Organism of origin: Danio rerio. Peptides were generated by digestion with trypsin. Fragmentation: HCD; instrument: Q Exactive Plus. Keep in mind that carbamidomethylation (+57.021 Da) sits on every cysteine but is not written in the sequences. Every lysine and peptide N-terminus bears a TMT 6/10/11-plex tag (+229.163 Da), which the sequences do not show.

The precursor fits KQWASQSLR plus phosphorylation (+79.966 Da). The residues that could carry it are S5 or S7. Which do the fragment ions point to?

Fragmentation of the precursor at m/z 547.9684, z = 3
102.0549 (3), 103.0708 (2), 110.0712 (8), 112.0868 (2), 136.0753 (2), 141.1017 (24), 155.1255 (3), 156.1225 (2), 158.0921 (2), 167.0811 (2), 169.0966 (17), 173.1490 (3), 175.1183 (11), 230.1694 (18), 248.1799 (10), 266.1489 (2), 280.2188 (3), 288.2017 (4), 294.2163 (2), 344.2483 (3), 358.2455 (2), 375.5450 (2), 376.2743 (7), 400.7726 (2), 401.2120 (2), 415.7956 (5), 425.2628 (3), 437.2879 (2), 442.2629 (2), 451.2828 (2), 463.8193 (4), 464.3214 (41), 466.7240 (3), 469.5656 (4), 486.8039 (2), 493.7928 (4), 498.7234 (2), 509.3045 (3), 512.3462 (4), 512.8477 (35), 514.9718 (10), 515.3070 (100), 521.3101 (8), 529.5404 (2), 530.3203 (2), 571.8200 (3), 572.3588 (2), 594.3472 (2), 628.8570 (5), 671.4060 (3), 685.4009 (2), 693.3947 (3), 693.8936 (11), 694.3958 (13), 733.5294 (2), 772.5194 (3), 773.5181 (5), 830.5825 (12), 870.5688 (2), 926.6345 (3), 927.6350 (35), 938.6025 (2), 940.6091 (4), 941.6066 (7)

The answer is S7, corresponding to KQWASQS(+79.97)LR. Ion(s) b(5)²⁺ at 530.3203 and b(6)²⁺ at 594.3472: match for S7, no match for S5.

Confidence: probable
Other possibilities: KQWAS(+79.97)QSLR: unlikely
Matched peaks (top candidate):
| m/z | ion |
|---|---|
| 112.0868 | immonium R-NH3 |
| 158.0921 | y(1)-NH3 |
| 175.1183 | y(1) |
| 230.1694 | intact tag |
| 288.2017 | y(2) |
| 294.2163 | b(1)²⁺ |
| 358.2455 | b(2)²⁺ |
| 451.2828 | b(3)²⁺ |
| 486.8039 | b(4)²⁺ |
| 515.3070 | precursor-H3PO4³⁺ |
| 521.3101 | b(5)-H2O²⁺ |
| 530.3203 | b(5)²⁺ |
| 594.3472 | b(6)²⁺ |
| 628.8570 | b(7)-H3PO4²⁺ |
| 685.4009 | b(8)-H3PO4²⁺ |